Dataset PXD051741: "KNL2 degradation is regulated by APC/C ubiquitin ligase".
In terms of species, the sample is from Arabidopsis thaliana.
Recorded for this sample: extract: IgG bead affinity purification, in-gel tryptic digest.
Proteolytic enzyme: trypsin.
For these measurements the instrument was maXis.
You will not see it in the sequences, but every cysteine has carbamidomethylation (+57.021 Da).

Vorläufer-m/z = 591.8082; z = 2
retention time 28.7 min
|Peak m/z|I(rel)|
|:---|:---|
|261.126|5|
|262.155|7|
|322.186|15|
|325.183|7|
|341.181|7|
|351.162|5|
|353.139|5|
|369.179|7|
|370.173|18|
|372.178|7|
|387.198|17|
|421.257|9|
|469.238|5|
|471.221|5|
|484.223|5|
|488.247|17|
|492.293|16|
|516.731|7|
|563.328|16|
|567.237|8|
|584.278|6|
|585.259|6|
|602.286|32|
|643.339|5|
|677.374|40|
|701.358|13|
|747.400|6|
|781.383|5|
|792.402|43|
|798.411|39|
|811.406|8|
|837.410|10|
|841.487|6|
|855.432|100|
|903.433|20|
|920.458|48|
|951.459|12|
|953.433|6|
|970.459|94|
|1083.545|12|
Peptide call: VLDGPVNTPDR - 99%
Molecular formula: C50H83N15O18 | Theoretical neutral mass: 1181.6041 Da | Share of listed intensity explained: 54% | Cleavages seen: 8 of 10 | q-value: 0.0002
Peak labels:
855.432  y8+
970.459  y9+
798.411  y7+
602.286  y5+
370.173  y3-NH3+
488.247  y4+
387.198  y3+
701.358  y6+
1083.545  y10+
369.179  DGPV internal
585.259  y5-NH3+
953.433  y9-NH3+
584.278  y5-H2O+
471.221  y4-NH3+
781.383  y7-NH3+